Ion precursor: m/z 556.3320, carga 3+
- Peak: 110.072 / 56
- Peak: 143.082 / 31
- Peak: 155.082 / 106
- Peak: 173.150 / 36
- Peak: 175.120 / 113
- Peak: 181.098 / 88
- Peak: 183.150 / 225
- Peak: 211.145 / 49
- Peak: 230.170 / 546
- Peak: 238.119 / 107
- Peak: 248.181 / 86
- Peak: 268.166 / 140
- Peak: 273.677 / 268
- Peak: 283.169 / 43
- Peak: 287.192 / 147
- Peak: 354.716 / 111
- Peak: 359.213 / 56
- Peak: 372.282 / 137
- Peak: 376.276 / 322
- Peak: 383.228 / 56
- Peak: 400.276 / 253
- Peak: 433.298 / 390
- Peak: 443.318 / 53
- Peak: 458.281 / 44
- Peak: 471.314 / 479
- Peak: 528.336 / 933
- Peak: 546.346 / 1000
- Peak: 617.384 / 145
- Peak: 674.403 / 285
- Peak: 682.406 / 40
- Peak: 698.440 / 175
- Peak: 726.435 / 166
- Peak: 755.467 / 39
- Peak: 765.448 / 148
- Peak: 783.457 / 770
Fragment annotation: {"376.276": "y1+", "433.298": "y2+", "546.346": "y3+", "273.677": "y3++", "617.384": "y4+", "674.403": "y5+", "287.192": "b1+", "400.276": "b2+", "471.314": "b3+", "528.336": "b4+", "726.435": "b6+", "783.457": "b7+", "765.448": "b7-H2O+", "372.282": "a2+", "443.318": "a3+", "698.440": "a6+", "755.467": "a7+", "155.082": "int GP", "183.150": "int PL-CO", "211.145": "int PL", "268.166": "int GPL", "230.170": "cleaved tag"}
Top hit: (+229.16)-GLAGPTGPLGAP(+15.99)GK(+229.16), 90%
Elemental formula: C69[13C]8H129N17[15N]2O21; Calculated mass: 1665.9820 Da; Error: -4.7 ppm; Share of listed intensity explained: 89%; Bond coverage: 11 of 13; Source protein: Collagen, type I, alpha 1b precursor (col1a1b, Q6PEI9); Location: 586-599; Protein's organism: Danio rerio; Neutral mass: 1665.974 Da; Residues the ladder does not order: P5-T6, P8-L9

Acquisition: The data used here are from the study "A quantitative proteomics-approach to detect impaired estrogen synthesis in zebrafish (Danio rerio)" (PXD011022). Organism(s): Danio rerio. Experimental condition: material: testis; time: 21 days exposure. Cleavage enzyme: trypsin. Spectra from Q Exactive.